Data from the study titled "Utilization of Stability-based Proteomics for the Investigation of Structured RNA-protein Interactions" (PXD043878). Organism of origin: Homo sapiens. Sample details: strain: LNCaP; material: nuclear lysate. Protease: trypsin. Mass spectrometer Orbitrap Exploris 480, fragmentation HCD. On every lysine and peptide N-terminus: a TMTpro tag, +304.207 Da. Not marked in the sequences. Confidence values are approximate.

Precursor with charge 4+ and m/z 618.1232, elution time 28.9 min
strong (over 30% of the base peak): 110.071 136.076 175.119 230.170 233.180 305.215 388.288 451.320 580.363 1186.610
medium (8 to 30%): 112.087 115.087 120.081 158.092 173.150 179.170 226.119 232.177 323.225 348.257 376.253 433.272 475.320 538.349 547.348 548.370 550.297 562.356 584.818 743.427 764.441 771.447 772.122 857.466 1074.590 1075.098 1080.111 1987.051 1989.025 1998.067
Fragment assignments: 451.320: y1 +K | 580.363: y2 +E | 743.427: y3 +Y | 857.466: y4 +N | 1186.610: y7 +PTM | 562.356: y2-H2O | 136.076: immonium Y | 305.215: intact tag
Proposed peptide: KNKPTMNYEK
Estimated confidence: confident
PTMs: only the fixed ones
Chemical formula: C86[13C]28H189N19[15N]8O29S
Explained intensity: 30%
From protein: GA-binding protein alpha chain (GABPA, Q06546)
Location: 364-373
Precursor neutral mass: 2468.464 Da
Residues whose order the peaks leave open: K1-K3, P4-M6